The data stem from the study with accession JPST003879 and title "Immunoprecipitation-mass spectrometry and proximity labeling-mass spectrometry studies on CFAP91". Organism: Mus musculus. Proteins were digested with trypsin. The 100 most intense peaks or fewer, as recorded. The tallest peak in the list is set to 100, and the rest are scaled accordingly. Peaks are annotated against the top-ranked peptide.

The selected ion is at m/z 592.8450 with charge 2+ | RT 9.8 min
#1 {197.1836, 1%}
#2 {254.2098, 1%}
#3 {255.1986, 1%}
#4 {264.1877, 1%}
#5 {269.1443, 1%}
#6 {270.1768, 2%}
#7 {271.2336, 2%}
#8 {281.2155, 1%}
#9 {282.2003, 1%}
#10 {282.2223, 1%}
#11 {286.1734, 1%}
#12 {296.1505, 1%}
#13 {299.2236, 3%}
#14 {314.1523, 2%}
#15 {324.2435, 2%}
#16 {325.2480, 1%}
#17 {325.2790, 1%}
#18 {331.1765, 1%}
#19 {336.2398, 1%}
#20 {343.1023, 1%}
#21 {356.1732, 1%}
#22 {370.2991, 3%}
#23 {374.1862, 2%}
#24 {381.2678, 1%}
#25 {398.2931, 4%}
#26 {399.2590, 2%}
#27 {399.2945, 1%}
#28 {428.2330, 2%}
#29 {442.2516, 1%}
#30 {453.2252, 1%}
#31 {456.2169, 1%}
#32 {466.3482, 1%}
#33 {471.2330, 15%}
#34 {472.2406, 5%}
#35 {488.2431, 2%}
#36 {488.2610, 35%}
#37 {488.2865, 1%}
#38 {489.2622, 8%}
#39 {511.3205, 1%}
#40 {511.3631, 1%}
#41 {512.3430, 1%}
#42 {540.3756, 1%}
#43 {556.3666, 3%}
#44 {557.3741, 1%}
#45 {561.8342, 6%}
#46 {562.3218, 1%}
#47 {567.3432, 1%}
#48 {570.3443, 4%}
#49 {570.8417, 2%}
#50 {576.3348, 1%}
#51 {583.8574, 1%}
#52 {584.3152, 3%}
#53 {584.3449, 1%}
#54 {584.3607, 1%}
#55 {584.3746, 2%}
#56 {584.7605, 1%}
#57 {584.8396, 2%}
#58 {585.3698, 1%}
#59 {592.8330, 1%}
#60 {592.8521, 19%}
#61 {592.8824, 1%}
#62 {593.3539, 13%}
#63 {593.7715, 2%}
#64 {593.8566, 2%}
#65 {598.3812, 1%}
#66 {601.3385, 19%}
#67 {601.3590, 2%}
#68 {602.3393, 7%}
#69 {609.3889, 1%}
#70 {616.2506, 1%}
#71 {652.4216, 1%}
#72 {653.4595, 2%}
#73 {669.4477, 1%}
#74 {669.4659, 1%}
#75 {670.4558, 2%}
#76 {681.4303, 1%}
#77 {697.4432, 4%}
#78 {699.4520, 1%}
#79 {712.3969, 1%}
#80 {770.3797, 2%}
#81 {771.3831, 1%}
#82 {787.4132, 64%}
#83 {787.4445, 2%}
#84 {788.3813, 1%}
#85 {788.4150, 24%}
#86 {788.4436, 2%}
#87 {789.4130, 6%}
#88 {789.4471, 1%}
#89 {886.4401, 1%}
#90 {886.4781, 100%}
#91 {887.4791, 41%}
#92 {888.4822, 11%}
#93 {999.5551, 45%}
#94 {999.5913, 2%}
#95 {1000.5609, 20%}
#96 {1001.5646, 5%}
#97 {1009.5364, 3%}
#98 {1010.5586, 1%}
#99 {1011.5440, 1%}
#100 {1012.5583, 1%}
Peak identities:
  488.2431 y4
  601.3385 y5 +I
  787.4132 y6 +W
  886.4781 y7 +V
  999.5551 y8 +L
  697.4432 b5
  1010.5586 b8 +PSE
  584.3152 y5-NH3
  770.3797 y6-NH3
  669.4477 a5
  602.3393 y5 isotope
  771.3831 y6-NH3 isotope
  788.4150 y6 isotope
  789.4130 y6 2nd isotope
  887.4791 y7 isotope
  888.4822 y7 2nd isotope
  1000.5609 y8 isotope
  1001.5646 y8 2nd isotope
Proposed sequence: [Carbamidomethyl]-KLVWIPSER, 65% or K[Carbamidomethyl]LVWIPSER, 25%
Protein's organism: Mus musculus
Observed mass: 1183.675 Da